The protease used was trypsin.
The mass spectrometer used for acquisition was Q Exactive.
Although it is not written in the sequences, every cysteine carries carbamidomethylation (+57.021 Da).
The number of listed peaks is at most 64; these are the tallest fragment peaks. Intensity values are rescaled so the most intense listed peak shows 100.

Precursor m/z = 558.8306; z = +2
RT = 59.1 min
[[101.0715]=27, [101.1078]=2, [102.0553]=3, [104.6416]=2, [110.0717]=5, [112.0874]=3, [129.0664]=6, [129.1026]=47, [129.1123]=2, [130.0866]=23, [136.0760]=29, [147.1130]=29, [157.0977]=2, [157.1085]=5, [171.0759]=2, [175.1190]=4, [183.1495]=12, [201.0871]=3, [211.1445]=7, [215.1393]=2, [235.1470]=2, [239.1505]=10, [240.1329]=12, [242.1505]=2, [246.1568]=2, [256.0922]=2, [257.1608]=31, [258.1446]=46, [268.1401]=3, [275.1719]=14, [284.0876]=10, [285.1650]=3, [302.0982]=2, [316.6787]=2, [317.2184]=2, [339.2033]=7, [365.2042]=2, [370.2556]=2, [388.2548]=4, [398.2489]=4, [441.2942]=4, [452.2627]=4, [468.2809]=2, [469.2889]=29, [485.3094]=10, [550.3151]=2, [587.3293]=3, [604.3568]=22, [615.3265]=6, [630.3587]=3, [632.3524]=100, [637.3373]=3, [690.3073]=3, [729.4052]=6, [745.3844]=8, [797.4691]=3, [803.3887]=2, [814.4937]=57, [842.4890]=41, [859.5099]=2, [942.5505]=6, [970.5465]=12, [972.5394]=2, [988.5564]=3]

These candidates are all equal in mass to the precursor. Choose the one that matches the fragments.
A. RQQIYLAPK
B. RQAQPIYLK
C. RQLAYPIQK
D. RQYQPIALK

C: RQLAYPIQK. The matched b and y ions number 3 for A, 3 for B, 14 for C and 3 for D.

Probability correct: 0.99
Matched peaks: 632.3524 b5; 814.4937 a7; 129.1026 y1-H2O; 258.1446 y2-NH3; 842.4890 b7; 257.1608 y2-H2O; 469.2889 b4; 147.1130 y1; 136.0760 immonium Y; 101.0715 immonium Q; 130.0866 y1-NH3; 604.3568 a5; 275.1719 y2; 183.1495 int PI-CO; 970.5465 b8; 485.3094 y4; 211.1445 int PI; 339.2033 int PIQ; 615.3265 b5-NH3; 942.5505 a8; 729.4052 b6; 441.2942 a4; 452.2627 b4-NH3; 388.2548 y3; 398.2489 b3; 285.1650 b2; 112.0874 immonium R-NH3; 268.1401 b2-NH3; 101.1078 immonium K; 365.2042 b6++; 468.2809 y4-NH3; 129.1123 a1; 235.1470 b4++; 370.2556 a3; 242.1505 int QL; 316.6787 b5++; 550.3151 prec-NH3++